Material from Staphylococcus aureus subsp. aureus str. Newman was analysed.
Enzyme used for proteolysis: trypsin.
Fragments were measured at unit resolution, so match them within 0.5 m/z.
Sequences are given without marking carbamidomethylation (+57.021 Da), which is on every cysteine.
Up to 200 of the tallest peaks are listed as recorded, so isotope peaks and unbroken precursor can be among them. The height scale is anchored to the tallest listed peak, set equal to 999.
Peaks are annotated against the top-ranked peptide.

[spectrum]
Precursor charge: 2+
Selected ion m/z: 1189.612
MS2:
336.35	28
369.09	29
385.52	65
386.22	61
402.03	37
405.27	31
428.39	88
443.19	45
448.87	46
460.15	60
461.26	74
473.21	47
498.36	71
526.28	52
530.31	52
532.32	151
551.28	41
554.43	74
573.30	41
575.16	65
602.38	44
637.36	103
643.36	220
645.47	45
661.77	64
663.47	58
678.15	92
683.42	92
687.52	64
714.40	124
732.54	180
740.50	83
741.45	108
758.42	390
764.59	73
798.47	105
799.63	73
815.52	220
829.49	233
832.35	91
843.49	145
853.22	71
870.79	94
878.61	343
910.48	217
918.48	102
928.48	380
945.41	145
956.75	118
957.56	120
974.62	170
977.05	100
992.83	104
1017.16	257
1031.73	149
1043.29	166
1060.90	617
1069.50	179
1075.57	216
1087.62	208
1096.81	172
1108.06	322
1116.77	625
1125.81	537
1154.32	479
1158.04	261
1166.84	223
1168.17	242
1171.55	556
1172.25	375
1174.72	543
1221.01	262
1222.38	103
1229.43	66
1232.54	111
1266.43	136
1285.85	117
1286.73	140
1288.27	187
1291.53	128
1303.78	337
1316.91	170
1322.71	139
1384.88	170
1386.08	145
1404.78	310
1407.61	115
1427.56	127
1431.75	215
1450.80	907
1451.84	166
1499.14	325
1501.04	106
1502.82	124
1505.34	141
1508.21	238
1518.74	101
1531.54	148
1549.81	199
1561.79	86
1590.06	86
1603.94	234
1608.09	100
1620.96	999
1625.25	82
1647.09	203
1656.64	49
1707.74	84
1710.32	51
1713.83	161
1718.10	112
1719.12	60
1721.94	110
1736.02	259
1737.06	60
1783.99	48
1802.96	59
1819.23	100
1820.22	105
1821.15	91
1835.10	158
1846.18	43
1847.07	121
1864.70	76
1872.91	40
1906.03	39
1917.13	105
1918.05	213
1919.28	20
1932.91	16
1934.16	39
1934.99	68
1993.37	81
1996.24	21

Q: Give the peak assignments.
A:
y(4) 461.26
y(5) 532.32
y(6) 645.47
y(7) 732.54
y(9) 974.62
y(10) 1087.62
y(11) 1174.72
y(12) 1303.78
y(13) 1450.80
y(14) 1549.81
y(15) 1620.96
y(16) 1736.02
y(17) 1835.10
y(18) 1906.03
y(21)++ 1060.90
y(22)++ 1125.81
b(4) 386.22
b(5) 473.21
b(7) 643.36
b(8) 758.42
b(9) 829.49
b(10) 928.48
b(11) 1075.57
b(14) 1404.78
b(18) 1847.07
b(19) 1918.05
y(9)-NH3 957.56
y(12)-NH3 1286.73
y(15)-NH3 1603.94
b(6)-H2O 526.28
b(8)-H2O 740.50
b(8)-NH3 741.45
b(10)-H2O 910.48
b(22)++ or y(22)-H2O++ 1116.77
y(13) iso1 1451.84
y(16) iso1 1737.06

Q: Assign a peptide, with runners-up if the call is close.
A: KEAGSAVDAVFESIQNSLAKGEK (98%)